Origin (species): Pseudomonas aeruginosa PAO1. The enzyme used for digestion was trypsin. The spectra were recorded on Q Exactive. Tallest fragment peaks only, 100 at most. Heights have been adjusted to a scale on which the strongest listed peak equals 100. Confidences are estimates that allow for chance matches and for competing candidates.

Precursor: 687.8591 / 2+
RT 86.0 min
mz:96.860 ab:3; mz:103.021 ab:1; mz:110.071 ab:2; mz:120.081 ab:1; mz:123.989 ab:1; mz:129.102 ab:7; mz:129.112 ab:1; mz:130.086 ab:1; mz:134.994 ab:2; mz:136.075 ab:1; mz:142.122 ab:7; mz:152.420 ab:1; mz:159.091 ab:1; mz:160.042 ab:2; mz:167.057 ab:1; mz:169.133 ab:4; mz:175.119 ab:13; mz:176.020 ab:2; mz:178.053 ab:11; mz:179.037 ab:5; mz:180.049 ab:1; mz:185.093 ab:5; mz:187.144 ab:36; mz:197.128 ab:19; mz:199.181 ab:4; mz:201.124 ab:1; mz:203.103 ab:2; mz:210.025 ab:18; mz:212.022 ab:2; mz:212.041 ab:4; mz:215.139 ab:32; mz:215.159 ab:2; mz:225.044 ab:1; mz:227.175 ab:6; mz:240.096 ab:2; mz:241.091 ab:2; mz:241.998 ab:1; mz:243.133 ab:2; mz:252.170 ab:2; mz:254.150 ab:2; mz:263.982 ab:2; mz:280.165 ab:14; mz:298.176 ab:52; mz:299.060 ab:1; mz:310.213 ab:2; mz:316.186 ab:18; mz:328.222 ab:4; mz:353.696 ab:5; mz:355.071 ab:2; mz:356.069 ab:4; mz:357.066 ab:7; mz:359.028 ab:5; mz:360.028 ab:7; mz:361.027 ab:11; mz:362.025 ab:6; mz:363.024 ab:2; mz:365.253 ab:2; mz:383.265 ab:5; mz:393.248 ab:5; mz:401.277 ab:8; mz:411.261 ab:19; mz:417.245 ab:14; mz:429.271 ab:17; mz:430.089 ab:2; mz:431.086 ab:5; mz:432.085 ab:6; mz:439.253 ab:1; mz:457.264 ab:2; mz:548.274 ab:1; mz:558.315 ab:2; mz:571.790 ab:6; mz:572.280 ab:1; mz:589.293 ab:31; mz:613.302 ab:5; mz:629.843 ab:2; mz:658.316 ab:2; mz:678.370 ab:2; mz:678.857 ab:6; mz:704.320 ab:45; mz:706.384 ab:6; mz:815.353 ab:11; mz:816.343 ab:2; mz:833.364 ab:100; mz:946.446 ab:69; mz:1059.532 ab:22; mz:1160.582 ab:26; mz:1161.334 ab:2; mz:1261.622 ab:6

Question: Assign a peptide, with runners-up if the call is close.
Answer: ITTLIEN[Deamidated]GDLER 99%

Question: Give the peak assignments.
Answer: 129.112 immonium R | 175.119 y1 | 185.093 internal TT-H2O | 187.144 a2 | 197.128 b2-H2O | 199.181 internal LI-CO | 203.103 internal TT | 215.139 b2 | 227.175 internal LI | 243.133 internal IE | 298.176 b3-H2O | 310.213 internal TLI-H2O | 316.186 b3 | 328.222 internal TLI | 401.277 a4 | 411.261 b4-H2O | 417.245 y3 | 429.271 b4 | 457.264 internal TLIE | 571.790 y10-H2O++ | 572.280 y10-NH3++ | 589.293 y5 | 678.857 parent-H2O++ | 704.320 y6 | 815.353 y7-H2O | 816.343 y7-NH3 | 833.364 y7 | 946.446 y8 | 1059.532 y9 | 1160.582 y10 | 1261.622 y11

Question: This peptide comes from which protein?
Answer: ferredoxin--NADP(+) reductase (PA4615, Q9HVH6), residues 196 to 207.

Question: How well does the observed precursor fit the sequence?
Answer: Referenced to the computed m/z of 687.8592, the error is -0.1 ppm.

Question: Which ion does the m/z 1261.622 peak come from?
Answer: m/z 1261.622 corresponds to y11, i.e. the last 11 residues (TTLIENGDLER), charge 1+.